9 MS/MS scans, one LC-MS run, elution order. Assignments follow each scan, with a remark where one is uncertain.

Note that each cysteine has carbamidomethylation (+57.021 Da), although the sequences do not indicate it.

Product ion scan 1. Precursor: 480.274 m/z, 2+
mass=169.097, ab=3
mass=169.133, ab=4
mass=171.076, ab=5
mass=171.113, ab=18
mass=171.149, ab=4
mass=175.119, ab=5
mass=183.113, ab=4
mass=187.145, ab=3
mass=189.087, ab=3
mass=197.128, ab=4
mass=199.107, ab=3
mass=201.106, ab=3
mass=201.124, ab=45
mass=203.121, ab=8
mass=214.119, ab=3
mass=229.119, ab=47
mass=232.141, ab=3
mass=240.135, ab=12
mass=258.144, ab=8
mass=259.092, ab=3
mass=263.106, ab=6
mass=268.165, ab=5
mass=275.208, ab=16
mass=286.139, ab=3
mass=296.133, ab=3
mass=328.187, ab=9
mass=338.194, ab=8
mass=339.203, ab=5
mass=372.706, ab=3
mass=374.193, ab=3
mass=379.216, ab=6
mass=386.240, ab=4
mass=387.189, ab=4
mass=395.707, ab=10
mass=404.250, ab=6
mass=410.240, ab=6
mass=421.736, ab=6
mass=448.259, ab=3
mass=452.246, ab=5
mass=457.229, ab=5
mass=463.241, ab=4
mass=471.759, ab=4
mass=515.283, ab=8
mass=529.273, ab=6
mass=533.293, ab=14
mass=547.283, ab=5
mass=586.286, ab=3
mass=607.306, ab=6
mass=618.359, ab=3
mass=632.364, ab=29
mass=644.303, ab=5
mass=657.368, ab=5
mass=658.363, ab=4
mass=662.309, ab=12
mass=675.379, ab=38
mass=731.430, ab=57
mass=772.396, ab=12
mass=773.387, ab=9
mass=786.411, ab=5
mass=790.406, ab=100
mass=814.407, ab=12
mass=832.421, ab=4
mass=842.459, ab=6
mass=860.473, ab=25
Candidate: VEVEVKEK, 80%
Matched peaks: y(6) at 731.430, b(2) at 229.119, a(2) at 201.124, y(5) at 632.364, y(7) at 860.473, b(3) at 328.187, y(2)-H2O at 258.144, y(3) at 404.250, y(7)-H2O²⁺ at 421.736, y(7)-H2O at 842.459, b(4) at 457.229, precursor-NH3²⁺ at 471.759, y(3)-H2O at 386.240

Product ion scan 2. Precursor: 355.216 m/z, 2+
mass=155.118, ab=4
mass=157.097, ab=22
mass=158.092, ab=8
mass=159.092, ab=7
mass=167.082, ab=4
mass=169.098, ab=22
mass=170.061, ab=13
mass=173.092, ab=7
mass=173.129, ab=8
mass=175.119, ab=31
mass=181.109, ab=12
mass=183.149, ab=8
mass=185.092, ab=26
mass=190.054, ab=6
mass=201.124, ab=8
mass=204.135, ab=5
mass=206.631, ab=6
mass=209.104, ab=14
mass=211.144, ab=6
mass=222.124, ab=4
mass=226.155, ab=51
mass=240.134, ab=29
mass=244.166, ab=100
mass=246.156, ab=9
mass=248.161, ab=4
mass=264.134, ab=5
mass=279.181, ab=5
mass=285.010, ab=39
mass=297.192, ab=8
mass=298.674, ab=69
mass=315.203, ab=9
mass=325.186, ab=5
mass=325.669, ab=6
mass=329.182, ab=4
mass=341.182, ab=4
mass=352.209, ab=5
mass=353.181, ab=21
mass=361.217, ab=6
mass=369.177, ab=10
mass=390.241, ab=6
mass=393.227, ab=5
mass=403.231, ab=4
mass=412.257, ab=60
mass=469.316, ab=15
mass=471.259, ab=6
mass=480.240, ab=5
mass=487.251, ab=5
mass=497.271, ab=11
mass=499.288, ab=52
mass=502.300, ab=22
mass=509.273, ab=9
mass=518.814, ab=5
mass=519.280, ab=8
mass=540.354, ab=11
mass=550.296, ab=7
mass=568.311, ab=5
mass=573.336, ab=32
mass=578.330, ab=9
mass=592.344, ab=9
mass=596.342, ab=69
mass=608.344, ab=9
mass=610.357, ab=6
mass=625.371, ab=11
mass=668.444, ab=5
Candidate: LPSPAPK, 85%
Intensity explained: 47% | Bonds covered: 5 of 6 | Order not shown by the fragments: P6-K7
Matched peaks: y(2) at 244.166, y(6) at 596.342, y(6)²⁺ at 298.674, y(4) at 412.257, y(5) at 499.288, y(2)-H2O at 226.155, internal PSPA at 353.181, y(3) at 315.203, y(6)-H2O at 578.330, y(3)-H2O at 297.192, a(2) at 183.149, y(4)²⁺ at 206.631, b(2) at 211.144

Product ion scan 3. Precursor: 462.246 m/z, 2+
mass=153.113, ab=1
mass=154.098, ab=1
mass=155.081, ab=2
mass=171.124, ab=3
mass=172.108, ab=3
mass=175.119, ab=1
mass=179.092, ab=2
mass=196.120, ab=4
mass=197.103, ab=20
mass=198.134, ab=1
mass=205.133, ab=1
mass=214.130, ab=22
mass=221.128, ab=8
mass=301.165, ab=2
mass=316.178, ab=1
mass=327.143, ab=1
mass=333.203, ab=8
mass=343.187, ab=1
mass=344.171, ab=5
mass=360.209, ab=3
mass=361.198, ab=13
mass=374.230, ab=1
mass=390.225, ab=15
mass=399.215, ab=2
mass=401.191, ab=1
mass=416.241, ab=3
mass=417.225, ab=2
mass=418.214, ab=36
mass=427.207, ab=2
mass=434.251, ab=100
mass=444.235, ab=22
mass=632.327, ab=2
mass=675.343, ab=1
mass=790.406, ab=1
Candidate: not identified

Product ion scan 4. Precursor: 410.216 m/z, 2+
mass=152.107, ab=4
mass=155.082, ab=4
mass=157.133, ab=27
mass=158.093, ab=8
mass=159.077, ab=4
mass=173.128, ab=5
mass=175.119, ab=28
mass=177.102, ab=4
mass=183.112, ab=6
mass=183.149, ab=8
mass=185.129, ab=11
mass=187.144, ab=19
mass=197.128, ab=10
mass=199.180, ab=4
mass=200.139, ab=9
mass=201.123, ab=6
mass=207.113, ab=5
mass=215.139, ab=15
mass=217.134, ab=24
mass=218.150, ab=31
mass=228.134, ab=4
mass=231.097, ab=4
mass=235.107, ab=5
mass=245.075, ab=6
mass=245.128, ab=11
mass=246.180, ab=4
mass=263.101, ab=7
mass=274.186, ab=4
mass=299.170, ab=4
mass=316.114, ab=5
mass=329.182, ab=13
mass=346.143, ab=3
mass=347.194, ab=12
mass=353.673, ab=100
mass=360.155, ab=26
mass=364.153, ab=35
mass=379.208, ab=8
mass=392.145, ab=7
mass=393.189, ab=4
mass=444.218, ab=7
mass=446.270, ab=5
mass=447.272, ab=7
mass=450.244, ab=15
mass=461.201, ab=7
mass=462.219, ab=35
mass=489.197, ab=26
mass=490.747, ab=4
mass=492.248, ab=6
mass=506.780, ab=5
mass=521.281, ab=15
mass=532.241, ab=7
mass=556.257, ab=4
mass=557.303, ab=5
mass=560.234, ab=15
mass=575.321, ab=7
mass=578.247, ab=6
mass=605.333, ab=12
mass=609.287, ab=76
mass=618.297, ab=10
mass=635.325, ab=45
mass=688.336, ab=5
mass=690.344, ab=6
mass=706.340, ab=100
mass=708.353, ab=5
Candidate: IPFDEAK, 95%
Intensity explained: 56% | Bonds covered: 5 of 6 | Order not shown by the fragments: A6-K7
Matched peaks: y(6)²⁺ at 353.673, y(6) at 706.340, y(5) at 609.287, y(4) at 462.219, y(2) at 218.150, internal PFDE at 489.197, internal PFD at 360.155, internal PF-CO at 217.134, internal PFDEA at 560.234, y(3)-H2O at 329.182, y(3) at 347.194, internal PF at 245.128, y(2)-H2O at 200.139, a(2) at 183.149, internal FD at 263.101, internal FDE at 392.145, y(2)-NH3 at 201.123, internal DE at 245.075, internal DEA at 316.114, internal FD-CO at 235.107

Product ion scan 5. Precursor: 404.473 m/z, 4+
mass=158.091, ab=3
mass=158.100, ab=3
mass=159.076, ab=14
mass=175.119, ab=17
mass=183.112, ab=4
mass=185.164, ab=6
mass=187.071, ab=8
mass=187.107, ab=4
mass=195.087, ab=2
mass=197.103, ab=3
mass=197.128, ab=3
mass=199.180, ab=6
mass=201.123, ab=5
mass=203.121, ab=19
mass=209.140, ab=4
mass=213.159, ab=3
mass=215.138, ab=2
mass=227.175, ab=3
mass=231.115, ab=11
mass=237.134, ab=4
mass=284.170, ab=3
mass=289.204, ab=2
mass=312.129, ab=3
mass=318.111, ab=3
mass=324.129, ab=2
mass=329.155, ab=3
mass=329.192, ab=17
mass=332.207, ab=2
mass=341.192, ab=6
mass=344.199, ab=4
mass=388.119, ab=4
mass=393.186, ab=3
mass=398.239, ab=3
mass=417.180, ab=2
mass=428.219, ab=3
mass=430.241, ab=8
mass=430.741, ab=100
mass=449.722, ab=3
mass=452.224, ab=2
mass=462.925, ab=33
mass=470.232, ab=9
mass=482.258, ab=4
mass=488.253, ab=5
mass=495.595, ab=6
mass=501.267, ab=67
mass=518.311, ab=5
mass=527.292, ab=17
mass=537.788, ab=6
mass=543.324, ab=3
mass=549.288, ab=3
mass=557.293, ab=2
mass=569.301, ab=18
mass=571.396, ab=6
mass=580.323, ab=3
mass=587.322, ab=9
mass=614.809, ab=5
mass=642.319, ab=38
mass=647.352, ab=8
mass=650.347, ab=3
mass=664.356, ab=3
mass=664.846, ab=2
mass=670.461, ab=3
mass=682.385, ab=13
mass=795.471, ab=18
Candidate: LDGRVVDGREIMVR, 98%
Intensity explained: 51% | Bonds covered: 9 of 13 | Order not shown by the fragments: G3-R4, G8-R9, I11-V13
Matched peaks: y(7)²⁺ at 430.741, y(13)³⁺ at 501.267, y(12)³⁺ at 462.925, internal MV-CO at 203.121, y(1) at 175.119, internal MV at 231.115, y(10)²⁺ at 587.322, y(5) at 647.352, y(9)²⁺ at 537.788, y(8)²⁺ at 488.253, a(2) at 201.123, y(4) at 518.311, internal IMV at 344.199, b(10)²⁺ at 549.288, internal DGR at 329.155, y(1)-NH3 at 158.091

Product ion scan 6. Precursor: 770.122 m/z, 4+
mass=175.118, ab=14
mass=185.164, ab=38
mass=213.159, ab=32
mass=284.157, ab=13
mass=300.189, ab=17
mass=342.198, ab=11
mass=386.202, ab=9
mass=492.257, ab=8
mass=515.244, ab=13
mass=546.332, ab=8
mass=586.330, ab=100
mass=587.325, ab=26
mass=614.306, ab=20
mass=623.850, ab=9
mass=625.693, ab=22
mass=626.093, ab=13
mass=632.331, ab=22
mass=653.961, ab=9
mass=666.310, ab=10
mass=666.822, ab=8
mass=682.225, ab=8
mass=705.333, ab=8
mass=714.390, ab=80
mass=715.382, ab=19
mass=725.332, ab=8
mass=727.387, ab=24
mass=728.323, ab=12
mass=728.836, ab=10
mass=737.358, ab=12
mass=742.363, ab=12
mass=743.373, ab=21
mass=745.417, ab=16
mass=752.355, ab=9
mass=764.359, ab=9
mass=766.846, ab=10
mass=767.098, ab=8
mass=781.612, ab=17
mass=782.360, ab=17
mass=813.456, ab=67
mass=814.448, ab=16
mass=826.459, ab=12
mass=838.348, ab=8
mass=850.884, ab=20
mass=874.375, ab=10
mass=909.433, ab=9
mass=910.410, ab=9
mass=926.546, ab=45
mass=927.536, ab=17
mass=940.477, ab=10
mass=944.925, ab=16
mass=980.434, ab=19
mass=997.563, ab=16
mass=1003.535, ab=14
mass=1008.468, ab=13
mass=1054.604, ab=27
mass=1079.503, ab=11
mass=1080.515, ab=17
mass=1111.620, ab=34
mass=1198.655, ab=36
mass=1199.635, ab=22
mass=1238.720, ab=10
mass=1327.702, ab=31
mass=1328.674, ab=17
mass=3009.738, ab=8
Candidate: not identified

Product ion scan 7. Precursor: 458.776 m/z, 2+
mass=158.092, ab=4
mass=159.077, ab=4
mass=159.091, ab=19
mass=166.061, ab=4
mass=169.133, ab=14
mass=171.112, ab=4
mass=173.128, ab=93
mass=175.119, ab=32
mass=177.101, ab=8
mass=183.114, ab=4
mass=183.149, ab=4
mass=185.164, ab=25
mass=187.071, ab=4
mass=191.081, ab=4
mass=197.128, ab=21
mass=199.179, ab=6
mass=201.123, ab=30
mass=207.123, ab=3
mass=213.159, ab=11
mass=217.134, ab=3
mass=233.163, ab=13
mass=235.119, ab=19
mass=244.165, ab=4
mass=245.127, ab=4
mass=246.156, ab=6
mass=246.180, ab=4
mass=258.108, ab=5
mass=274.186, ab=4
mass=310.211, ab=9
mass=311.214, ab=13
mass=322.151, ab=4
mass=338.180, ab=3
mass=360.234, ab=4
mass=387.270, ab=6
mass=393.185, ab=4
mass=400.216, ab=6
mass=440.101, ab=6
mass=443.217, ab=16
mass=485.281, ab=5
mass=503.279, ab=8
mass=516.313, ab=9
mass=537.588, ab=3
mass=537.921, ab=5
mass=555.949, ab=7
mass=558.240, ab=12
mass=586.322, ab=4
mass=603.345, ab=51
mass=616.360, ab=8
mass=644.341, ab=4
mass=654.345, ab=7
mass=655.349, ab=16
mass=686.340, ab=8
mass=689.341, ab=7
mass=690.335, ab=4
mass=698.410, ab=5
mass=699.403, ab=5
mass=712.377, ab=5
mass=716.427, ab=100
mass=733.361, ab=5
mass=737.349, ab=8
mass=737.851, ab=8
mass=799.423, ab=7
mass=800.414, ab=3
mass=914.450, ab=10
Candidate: SILDTIVR, 80%
Matched peaks: y(6) at 716.427, a(2) at 173.128, y(5) at 603.345, y(1) at 175.119, b(2) at 201.123, y(3) at 387.270, y(6)-H2O at 698.410, y(6)-NH3 at 699.403, b(2)-H2O at 183.114, y(2) at 274.186, y(5)-NH3 at 586.322, y(1)-NH3 at 158.092
Apparently also in the isolation window: VLVTGLPHSASWQDLKDHMR [z=5] - b(2) at 213.159, y(3) at 443.217, y(4) at 558.240, y(5) at 686.340, y(6) at 799.423, y(7) at 914.450

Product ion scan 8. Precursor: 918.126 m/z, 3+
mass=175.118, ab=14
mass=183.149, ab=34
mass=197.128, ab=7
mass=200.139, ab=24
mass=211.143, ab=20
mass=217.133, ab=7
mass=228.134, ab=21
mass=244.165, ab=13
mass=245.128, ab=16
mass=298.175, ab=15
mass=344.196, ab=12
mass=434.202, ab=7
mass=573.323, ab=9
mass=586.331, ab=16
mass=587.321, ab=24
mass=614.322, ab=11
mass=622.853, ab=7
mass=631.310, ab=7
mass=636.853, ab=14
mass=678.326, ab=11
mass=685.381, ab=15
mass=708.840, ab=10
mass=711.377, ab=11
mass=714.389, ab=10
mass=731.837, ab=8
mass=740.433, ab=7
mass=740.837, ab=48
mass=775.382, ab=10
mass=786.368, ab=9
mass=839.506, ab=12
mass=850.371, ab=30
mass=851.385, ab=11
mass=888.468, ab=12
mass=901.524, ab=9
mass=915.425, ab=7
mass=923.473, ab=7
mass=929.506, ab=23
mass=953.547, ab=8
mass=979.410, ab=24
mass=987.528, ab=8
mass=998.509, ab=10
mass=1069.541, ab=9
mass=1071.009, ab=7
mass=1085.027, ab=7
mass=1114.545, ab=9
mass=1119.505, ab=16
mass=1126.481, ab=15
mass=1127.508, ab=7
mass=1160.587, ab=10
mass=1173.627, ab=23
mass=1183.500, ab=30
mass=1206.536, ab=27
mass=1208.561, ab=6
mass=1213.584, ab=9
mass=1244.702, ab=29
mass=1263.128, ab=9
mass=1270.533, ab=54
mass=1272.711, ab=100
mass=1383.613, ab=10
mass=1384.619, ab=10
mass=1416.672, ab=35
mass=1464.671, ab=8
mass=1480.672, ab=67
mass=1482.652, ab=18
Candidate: NIVEQAAVRDVQEACAFETYTLPK, 70%
Matched peaks: a(2) at 200.139, b(2) at 228.134, y(2) at 244.165, y(8) at 998.509, y(21)²⁺ at 1213.584, y(9) at 1069.541, y(22)²⁺ at 1263.128, y(19)²⁺ at 1085.027

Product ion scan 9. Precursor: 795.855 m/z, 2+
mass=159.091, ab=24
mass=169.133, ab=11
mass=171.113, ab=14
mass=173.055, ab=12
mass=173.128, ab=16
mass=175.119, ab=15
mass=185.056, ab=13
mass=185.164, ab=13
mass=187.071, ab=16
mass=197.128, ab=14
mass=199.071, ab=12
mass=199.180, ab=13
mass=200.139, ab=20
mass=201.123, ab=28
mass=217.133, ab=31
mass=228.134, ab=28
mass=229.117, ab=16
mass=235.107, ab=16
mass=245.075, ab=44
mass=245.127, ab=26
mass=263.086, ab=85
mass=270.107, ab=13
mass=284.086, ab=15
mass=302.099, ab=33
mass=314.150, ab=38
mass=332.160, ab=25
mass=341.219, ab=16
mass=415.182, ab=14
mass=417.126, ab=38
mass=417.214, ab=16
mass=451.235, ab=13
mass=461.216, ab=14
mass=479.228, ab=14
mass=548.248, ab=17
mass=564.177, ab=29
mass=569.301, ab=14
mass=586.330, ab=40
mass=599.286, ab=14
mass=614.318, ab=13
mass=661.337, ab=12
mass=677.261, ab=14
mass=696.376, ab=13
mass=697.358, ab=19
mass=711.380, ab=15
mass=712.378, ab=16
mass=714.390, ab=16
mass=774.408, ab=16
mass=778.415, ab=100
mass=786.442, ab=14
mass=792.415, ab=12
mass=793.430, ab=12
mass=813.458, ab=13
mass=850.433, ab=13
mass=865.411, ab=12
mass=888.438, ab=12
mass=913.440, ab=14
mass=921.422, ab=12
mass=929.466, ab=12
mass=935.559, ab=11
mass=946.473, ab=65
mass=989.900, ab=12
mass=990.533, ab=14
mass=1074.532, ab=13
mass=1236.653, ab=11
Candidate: unknown

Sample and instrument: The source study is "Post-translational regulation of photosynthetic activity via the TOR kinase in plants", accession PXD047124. This one is from Nicotiana benthamiana. The proteins underwent trypsin digestion. MS/MS on Q Exactive, fragmentation by HCD.